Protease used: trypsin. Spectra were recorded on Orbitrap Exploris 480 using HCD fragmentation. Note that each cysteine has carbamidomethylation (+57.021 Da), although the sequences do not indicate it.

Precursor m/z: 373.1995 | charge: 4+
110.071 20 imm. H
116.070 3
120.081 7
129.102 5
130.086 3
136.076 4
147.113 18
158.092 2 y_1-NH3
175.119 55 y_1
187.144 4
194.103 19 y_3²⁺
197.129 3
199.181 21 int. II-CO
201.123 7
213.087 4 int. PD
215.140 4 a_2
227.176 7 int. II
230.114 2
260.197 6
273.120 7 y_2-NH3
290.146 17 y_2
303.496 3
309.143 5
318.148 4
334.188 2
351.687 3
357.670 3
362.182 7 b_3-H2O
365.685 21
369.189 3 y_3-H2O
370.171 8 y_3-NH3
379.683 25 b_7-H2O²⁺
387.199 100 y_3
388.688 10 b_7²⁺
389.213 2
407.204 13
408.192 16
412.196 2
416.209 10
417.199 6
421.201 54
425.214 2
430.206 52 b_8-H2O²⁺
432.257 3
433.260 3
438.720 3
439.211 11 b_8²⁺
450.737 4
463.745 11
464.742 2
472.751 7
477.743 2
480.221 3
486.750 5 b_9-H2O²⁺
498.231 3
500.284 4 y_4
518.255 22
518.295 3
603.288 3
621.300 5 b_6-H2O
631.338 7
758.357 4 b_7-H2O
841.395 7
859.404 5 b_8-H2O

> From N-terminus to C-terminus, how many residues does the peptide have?
The peptide has 13 residues.

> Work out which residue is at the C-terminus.
Arginine (R).

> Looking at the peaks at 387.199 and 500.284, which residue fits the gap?
Gap 113.085: leucine or isoleucine (L/I), residue mass 113.084.

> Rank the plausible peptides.
ELHGTTHTIIPDR (confident, 99%)

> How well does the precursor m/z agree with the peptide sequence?
Calculated m/z: 373.1994; error: +0.3 ppm.

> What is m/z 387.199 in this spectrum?
m/z: 387.199 | Ion: y_3 | Description: the last 3 residues (PDR), charge 1+

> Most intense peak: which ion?
Assignment for m/z 387.199: y_3, i.e. the last 3 residues (PDR), charge 1+.

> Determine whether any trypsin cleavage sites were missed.
It has none.